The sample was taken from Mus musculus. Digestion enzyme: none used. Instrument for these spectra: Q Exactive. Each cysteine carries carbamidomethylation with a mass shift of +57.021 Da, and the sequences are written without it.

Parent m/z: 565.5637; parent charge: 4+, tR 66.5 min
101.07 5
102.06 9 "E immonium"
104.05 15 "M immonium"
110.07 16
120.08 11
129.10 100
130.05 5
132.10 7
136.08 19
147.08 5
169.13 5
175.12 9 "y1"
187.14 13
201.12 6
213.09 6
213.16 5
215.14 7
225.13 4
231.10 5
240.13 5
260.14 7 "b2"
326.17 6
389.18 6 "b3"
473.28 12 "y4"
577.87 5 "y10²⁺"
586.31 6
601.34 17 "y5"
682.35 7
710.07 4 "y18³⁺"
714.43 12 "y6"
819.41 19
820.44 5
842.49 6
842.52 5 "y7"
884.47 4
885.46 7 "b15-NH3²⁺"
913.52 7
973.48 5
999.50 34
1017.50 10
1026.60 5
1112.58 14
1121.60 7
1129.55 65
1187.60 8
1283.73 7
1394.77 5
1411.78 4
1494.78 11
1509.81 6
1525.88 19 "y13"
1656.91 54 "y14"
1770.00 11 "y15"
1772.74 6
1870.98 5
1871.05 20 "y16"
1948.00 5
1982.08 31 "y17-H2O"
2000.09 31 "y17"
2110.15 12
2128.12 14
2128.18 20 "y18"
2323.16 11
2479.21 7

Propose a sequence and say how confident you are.
MKETIMNQEKLAKLQAQVR, secure, 99%

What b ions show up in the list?
b2 and b3.

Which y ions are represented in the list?
y1, y4, y5, y6, y7, y10, y13, y14, y15, y16, y17 and y18.

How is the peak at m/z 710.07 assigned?
At m/z 710.07 the ion is y18³⁺, which denotes the last 18 residues (KETIMNQEKLAKLQAQVR), charge 3+.

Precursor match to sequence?
The theoretical value, m/z 565.5632, yields a relative error of +0.8 ppm.